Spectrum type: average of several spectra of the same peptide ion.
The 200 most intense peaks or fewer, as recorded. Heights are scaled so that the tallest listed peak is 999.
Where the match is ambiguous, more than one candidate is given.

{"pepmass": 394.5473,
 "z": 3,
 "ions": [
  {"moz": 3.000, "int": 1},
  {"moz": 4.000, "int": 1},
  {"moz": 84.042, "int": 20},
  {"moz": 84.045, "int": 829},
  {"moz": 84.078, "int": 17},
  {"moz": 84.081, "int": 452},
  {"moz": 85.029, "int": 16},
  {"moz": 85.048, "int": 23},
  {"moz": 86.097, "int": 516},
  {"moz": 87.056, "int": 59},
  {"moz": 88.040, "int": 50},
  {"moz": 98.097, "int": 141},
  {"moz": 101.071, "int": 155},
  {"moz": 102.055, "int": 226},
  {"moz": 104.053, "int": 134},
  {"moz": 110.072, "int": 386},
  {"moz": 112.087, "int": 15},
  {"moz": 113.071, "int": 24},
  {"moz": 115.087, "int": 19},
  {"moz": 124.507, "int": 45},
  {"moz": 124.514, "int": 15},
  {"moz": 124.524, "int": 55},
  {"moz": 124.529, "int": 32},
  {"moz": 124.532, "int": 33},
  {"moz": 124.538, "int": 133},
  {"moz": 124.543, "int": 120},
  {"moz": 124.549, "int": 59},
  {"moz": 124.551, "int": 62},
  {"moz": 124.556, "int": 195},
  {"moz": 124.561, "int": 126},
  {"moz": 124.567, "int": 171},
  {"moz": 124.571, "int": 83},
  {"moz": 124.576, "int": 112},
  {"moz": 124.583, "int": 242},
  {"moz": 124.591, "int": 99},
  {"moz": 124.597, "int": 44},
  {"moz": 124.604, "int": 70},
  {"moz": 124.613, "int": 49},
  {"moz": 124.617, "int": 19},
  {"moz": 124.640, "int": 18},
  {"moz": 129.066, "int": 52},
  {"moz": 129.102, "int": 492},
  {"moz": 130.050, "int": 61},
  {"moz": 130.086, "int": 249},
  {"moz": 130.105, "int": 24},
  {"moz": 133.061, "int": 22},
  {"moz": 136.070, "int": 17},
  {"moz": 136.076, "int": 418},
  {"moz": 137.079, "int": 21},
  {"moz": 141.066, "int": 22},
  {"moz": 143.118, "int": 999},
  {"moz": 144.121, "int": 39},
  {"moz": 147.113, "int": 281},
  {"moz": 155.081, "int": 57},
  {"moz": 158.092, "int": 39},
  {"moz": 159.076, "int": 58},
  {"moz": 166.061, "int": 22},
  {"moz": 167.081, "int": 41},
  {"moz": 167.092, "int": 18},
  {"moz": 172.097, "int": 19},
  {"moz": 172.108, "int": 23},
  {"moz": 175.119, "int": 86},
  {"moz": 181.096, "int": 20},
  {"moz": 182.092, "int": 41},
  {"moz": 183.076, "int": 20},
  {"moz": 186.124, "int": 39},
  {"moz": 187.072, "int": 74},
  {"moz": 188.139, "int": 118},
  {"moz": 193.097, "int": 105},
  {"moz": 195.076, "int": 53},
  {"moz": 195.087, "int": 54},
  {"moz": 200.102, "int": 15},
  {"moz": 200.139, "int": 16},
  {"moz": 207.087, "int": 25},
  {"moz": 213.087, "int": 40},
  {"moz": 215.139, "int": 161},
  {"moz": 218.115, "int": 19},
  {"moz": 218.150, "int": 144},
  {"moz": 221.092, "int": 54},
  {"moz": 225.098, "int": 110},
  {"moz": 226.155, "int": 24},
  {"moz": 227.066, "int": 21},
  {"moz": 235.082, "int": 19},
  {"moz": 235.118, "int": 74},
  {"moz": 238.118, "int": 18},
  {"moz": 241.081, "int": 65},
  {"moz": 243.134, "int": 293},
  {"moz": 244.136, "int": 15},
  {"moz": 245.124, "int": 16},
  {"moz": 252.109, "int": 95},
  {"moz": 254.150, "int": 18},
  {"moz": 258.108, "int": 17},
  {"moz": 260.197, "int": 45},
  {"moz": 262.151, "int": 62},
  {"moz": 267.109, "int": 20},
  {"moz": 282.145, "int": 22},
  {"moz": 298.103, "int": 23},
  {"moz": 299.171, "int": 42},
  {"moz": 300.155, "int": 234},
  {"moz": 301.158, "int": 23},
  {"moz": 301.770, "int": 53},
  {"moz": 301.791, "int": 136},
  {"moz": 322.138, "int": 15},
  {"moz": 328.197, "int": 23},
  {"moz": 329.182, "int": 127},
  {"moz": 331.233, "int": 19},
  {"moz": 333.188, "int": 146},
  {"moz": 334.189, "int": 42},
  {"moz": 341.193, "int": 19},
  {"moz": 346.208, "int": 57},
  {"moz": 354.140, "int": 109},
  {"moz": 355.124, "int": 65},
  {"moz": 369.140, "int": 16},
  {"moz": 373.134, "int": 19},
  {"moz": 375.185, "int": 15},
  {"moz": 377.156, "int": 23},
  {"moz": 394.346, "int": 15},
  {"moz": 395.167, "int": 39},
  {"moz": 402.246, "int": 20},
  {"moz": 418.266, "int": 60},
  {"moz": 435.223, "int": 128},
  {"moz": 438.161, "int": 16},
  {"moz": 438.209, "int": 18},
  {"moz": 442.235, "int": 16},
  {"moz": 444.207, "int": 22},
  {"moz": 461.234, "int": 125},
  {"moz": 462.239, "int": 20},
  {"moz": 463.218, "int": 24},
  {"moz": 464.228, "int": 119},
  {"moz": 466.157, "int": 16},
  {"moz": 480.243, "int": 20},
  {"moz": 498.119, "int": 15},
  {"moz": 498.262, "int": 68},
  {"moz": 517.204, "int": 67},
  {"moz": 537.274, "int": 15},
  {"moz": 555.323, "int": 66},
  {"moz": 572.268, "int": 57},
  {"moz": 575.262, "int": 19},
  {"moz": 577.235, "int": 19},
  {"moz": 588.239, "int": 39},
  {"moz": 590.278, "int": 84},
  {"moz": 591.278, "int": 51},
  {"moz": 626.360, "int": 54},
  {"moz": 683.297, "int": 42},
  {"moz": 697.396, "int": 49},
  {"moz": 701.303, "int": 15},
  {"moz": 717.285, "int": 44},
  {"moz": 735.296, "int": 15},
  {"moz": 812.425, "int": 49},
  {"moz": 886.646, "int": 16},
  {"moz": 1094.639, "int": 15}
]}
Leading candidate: [+57.0215]-LQADAAHSALK [high, 99%]
Modifications: carbamidomethylation on the N-terminus | Explained intensity: 40% | Bonds covered: 9 of 10 | Organism: Escherichia coli
Explained peaks:
a1+	143.118
immonium Q-NH3	84.045
immonium L/I	86.097
y1-H2O+	129.102
immonium K-NH3	84.081
immonium H	110.072
y1+	147.113
y1-NH3+	130.086
immonium Q	101.071
y5+	555.323
y4+	418.266
y6+	626.360
immonium D	88.040
y8+	812.425
y7+	697.396
y2+	260.197
b2+	299.171
int DAAH	395.167
a1+ iso1	144.121
y1-H2O+ iso1	130.105
b2-NH3+	282.145
y3+	331.233
int ADA	258.108
y9++	442.235

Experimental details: Taxon: Escherichia coli. How were the ions fragmented? By HCD.